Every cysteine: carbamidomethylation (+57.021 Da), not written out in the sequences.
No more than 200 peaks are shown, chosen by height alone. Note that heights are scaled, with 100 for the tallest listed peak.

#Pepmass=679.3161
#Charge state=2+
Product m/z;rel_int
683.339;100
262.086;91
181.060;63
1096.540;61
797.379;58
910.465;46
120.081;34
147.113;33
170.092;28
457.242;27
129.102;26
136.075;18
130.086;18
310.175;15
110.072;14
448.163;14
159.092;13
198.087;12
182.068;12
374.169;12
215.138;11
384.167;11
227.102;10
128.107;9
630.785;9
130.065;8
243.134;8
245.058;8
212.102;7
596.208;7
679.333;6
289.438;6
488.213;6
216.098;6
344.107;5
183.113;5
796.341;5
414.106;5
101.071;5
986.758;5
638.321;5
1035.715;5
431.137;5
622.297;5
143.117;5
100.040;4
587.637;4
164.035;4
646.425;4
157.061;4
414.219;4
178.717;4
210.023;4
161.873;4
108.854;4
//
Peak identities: 147.113 y1 +K, 310.175 y2 +Y, 457.242 y3 +F, 683.339 y5 +PE, 797.379 y6 +N, 910.465 y7 +L, 1096.540 y8 +W, 622.297 y9 2+ +M[+15.9949], 262.086 b2 +NM[+15.9949], 448.163 b3 +W, 129.102 y1-H2O, 130.086 y1-NH3, 198.087 b2-CH4SO, 245.058 b2-NH3, 384.167 b3-CH4SO, 431.137 b3-NH3, 212.102 internal-NP, 227.102 internal-PE, 374.169 internal-PEF, 488.213 internal-NPEF, 120.081 F immonium, 136.075 Y immonium, 159.092 W immonium
Peptide matches:
  NM[+15.9949]WLNPEFYK	0.99
Theoretical neutral mass: 1356.6173 Da
Precursor error: +0.3 ppm
Bond coverage: 8 of 9
Observed mass: 1356.618 Da
Order not shown by the fragments: P6-E7

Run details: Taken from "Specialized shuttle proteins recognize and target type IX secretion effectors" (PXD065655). The biological material was derived from Flavobacterium johnsoniae. Sample details: strain: CJ1827 (streptomycin-resistant derivative of ATCC 17061); material: cell lysate; medium: Casitone Yeast Extract (CYE); extract: anti-GFP co-immunoprecipitation after DSSO cross-linking. The proteins had been digested by trypsin. Data acquired on Q Exactive Plus. The peak lists were processed by MaxQuant, which moves fragments of known charge to their 1+ m/z.